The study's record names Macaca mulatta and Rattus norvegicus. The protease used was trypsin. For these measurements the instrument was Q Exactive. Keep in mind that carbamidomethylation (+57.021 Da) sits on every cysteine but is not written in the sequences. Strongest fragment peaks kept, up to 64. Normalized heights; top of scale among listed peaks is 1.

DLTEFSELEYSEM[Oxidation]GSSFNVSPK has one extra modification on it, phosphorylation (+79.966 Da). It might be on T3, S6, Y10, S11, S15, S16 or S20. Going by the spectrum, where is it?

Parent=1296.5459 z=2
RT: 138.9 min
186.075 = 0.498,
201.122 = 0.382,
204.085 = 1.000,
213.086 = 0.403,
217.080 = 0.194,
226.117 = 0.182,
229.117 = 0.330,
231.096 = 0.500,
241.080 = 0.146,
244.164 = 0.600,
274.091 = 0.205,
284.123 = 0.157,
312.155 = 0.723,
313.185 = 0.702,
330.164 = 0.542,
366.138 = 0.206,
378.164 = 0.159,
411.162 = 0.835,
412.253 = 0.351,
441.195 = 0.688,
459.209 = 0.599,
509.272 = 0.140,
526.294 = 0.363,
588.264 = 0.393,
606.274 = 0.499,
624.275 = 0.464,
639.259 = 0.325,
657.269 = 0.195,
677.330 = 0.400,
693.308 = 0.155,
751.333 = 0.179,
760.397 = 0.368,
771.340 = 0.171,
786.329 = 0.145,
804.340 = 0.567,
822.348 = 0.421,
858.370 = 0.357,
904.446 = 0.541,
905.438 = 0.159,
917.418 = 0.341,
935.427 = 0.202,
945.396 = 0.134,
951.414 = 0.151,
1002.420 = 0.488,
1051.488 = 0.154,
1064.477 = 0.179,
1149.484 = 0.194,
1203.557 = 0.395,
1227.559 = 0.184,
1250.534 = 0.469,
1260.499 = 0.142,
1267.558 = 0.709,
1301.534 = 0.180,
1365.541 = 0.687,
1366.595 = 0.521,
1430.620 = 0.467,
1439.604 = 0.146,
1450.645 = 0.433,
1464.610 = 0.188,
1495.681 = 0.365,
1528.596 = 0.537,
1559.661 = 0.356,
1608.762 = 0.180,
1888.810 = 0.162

It is S20, and not S16, that fits y3 at 411.162, y5 at 624.275 and y6 at 771.340. The signal assigned to y3 at 411.162, y5 at 624.275 and y7 at 858.370 is compatible with S20 and not with S15. Placement on S20 fits y3 at 411.162, y5 at 624.275 and y9 at 1002.420; placement on S11 does not. The modification sits at S20, so the peptide is DLTEFSELEYSEM[Oxidation]GSSFNVS[Phospho]PK.

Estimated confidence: 99%
Identified fragments: y2 = 244.16 | y3 = 411.16 | y5 = 624.28 | y6 = 771.34 | y7 = 858.37 | y8 = 945.40 | y9 = 1002.42 | y12 = 1365.54 | y13 = 1528.60 | b2 = 229.12 | b3 = 330.16 | b4 = 459.21 | b5 = 606.27 | b6 = 693.31 | b7 = 822.35 | b8 = 935.43 | b9 = 1064.48 | b10 = 1227.56 | y3-H3PO4 = 313.19 | y4-H3PO4 = 412.25 | y5-H3PO4 = 526.29 | y7-H3PO4 = 760.40 | y9-H3PO4 = 904.45 | y10-H3PO4 = 1051.49 | y11-H2O = 1260.50 | y12-H3PO4 = 1267.56 | y12-CH4SO = 1301.53 | y13-H3PO4 = 1430.62 | y14-H3PO4 = 1559.66 | y17-H3PO4 = 1888.81 | b3-H2O = 312.16 | b4-H2O = 441.20 | b5-H2O = 588.26 | b7-H2O = 804.34 | b8-H2O = 917.42 | a2 = 201.12 | TE-H2O internal = 213.09 | SE internal = 217.08 | TE internal = 231.10 | TEF internal = 378.16